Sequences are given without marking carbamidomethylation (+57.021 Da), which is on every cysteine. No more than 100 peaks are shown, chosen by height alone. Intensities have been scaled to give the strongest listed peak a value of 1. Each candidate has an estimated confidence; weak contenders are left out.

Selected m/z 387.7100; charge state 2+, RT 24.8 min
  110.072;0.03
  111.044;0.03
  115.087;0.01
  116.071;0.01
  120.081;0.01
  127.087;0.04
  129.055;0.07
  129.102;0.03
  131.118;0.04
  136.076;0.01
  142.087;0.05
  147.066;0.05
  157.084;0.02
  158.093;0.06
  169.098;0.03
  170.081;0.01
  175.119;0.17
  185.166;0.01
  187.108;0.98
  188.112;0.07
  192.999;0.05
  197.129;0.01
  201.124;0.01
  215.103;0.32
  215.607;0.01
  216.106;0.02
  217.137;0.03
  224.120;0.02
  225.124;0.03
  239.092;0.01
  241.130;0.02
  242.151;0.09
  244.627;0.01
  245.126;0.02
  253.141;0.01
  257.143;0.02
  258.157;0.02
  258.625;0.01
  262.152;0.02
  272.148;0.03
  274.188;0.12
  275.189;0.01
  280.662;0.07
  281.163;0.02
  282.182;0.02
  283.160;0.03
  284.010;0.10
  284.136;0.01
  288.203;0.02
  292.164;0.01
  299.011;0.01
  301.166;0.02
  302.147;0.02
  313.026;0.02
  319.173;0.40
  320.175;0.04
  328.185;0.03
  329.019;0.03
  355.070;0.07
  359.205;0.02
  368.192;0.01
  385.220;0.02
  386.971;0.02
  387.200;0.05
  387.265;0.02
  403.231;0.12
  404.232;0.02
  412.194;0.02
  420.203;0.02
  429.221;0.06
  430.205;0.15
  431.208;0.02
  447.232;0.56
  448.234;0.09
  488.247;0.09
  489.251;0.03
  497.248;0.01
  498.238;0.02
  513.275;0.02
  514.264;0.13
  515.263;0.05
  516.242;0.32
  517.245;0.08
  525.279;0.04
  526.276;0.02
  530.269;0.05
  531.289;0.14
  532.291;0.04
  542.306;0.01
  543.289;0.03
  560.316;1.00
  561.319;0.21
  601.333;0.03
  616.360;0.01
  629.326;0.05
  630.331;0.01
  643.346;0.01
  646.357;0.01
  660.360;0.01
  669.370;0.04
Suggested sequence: DVLQGSR, very high
PTMs: none
Calculated monoisotopic mass: 773.4032 Da
Matched intensity: 63%
Backbone bonds with an ion: 5 of 6
Protein match: Transmembrane protease serine 12 (TMPRSS12, Q86WS5)
Protein's organism: Homo sapiens
Measured neutral mass: 773.405 Da
Stretches of unproven order: D1-V2
Labelled peaks:
ion	m/z
y1-NH3	158.093
y1	175.119
a2	187.108
a2 isotope	188.112
b2	215.103
b2 isotope	216.106
y4 2+	224.120
internal LQ	242.151
y2-NH3	245.126
y2	262.152
y5-NH3 2+	272.148
y5 2+	280.662
y5 2+ isotope	281.163
y3-H2O	301.166
y3-NH3	302.147
y3	319.173
y3 isotope	320.175
b3	328.185
y4-H2O	429.221
y4-NH3	430.205
y4-NH3 isotope	431.208
y4	447.232
y4 isotope	448.234
y5-H2O	542.306
y5-NH3	543.289
y5	560.316
y5 isotope	561.319

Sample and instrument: The sample originates from Homo sapiens. The protease here was trypsin. How were the ions fragmented? By HCD.